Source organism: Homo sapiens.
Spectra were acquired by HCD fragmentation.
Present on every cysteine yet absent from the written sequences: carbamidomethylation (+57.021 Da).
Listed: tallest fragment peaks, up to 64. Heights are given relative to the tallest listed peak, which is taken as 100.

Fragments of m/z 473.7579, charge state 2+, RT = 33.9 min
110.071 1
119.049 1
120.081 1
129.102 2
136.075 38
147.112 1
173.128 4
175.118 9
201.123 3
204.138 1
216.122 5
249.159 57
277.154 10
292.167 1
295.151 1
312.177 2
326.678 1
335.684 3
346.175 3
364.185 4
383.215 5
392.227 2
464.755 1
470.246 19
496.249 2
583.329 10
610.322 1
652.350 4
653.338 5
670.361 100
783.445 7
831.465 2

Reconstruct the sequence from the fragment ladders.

The precursor appears at m/z 473.7579 with charge 2+; its neutral mass is 945.501 Da.

Start at 19.018 (water plus a proton) and follow the y series from the C-terminus:
y1 175.118: +156.100 = R
y2 312.177: +137.059 = H
y3 383.215: +71.038 = A
y4 470.246: +87.031 = S
y5 583.329: +113.083 = L/I
y6 670.361: +87.032 = S
y7 783.445: +113.084 = L/I
From the end of the y ladder to the whole peptide (MH+): 163.06 = Y

b ions, from the N-terminus, starting at a proton (1.007):
b2 277.154: +276.147 = possibly L/I + Y (order not shown)
b3 364.185: +87.031 = S

The peptide YISLSAHR is the match, with a theoretical mass of 945.503 Da. Caveat: nothing in these steps tells L from I.

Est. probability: 0.99
Assigned peaks: y6+ = 670.36 | a2+ = 249.16 | Y immonium = 136.08 | y4+ = 470.25 | y5+ = 583.33 | b2+ = 277.15 | y1+ = 175.12 | y7+ = 783.45 | y6-NH3+ = 653.34 | y3+ = 383.22 | internal-IS-CO = 173.13 | y6-H2O+ = 652.35 | b3+ = 364.19 | b3-H2O+ = 346.18 | y6++ = 335.68 | internal-IS = 201.12 | y2+ = 312.18 | y7++ = 392.23 | y2-NH3+ = 295.15 | p-H2O++ = 464.76 | H immonium = 110.07 | y5++ = 292.17 | y6-H2O++ = 326.68